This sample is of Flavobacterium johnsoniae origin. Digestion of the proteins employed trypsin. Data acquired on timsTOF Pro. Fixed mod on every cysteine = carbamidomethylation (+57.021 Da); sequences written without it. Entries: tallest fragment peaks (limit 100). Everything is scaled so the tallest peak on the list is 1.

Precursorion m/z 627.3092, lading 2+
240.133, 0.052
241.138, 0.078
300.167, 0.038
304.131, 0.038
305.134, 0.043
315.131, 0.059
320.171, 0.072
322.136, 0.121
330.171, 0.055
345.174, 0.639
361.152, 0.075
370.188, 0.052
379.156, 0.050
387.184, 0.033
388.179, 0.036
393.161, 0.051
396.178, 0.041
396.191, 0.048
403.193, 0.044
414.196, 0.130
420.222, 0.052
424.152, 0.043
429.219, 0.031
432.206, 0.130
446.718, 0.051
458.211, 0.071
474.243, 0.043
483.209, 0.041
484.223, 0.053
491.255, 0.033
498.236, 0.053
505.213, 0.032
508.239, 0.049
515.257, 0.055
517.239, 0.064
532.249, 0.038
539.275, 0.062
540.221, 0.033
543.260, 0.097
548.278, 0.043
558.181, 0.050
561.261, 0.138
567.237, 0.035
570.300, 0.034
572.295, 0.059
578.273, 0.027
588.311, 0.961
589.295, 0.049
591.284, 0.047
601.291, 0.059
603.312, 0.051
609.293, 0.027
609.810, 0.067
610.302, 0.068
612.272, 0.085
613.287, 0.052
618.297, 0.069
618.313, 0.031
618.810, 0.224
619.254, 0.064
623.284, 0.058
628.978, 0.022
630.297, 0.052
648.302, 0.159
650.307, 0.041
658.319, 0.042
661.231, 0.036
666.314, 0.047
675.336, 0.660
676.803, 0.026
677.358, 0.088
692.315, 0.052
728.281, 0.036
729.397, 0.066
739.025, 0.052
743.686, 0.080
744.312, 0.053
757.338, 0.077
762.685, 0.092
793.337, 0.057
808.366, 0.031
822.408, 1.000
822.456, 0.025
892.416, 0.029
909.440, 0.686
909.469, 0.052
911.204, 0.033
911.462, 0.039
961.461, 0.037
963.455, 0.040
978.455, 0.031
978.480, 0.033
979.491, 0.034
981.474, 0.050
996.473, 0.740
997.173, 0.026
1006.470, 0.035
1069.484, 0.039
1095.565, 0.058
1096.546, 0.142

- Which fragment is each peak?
  240.133: b(3)-H2O
304.131: internal SSF-H2O
322.136: internal SSF
345.174: b(4)
403.193: y(4)-NH3
414.196: b(5)-H2O
420.222: y(4)
432.206: b(5)
446.718: y(9)-NH3++
491.255: y(5)
539.275: y(11)-H2O++
548.278: y(11)++
561.261: b(6)-H2O
570.300: y(6)-H2O
588.311: y(6)
618.297: precursor-H2O++
648.302: b(7)-H2O
658.319: y(7)-NH3
666.314: b(7)
675.336: y(7)
822.408: y(8)
892.416: y(9)-NH3
909.440: y(9)
978.455: y(10)-H2O
996.473: y(10)

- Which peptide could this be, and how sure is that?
  GTVSSFSPATGSR, probability 99%

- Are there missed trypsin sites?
  No missed sites.

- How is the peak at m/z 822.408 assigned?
  Assignment for m/z 822.408: y(8), i.e. the last 8 residues (FSPATGSR), charge 1+.